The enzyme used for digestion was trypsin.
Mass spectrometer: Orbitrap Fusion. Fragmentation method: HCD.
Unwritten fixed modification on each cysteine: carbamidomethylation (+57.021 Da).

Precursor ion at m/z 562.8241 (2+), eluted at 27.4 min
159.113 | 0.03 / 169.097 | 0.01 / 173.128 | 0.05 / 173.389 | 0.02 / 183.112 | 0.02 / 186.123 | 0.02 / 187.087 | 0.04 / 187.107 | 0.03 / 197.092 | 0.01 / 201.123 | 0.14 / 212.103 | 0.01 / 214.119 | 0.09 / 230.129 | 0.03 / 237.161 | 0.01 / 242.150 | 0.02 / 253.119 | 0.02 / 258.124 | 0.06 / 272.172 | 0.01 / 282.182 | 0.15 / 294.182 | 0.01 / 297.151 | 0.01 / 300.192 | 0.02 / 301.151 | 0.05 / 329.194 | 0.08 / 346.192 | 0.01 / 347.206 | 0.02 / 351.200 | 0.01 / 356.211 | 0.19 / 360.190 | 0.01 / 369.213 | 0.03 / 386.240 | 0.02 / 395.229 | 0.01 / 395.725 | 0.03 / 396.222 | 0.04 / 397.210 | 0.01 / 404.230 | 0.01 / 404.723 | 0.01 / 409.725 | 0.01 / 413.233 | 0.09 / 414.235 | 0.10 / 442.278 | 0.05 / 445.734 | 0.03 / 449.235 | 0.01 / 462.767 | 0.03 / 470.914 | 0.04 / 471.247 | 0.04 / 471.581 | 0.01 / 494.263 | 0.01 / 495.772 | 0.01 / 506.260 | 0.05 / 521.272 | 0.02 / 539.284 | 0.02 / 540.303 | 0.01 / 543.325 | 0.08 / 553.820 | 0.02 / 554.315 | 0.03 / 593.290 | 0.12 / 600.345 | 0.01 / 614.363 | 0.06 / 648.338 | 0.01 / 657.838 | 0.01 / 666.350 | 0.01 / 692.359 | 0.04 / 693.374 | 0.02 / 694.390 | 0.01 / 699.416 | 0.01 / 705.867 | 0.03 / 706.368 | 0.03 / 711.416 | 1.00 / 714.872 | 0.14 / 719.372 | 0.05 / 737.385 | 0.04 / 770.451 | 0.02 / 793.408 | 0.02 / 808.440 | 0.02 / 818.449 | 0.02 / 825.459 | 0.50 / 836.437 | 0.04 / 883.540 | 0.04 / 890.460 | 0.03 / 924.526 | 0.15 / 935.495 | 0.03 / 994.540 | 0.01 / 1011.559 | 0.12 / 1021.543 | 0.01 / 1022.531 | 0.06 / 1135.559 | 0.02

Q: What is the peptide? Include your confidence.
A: LSVNPATLGPR [very strong]

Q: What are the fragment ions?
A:
711.42 y7
825.46 y8
356.21 y7 2+
282.18 b3-H2O
924.53 y9
201.12 b2
1011.56 y10
414.24 b4
214.12 VN internal
413.23 y8 2+
329.19 y3
543.33 y5
614.36 y6
173.13 a2
301.15 SVN internal
442.28 y4
396.22 b4-H2O
369.21 TLGP internal
187.11 SV internal
462.77 y9 2+
554.32 p-NH3 2+
159.11 SV-CO internal
183.11 b2-H2O
300.19 b3
386.24 a4
553.82 p-H2O 2+
186.12 VN-CO internal
808.44 y8-NH3
347.21 y7-H2O 2+
404.72 y8-NH3 2+
169.10 PA internal
494.26 b5-NH3
272.17 y2
397.21 b4-NH3
694.39 y7-NH3
994.54 y10-NH3
666.35 b7-NH3
404.23 y8-H2O 2+
212.10 NP internal
Further peaks fit a co-eluting peptide: AWPPVTGSPTVSGGASSK, charge 3, m/z 562.62; its peaks: b2 258.12, y5 449.24, y6 506.26, y7 593.29, y8 692.36, y9 793.41, y10 890.46, y13 1135.56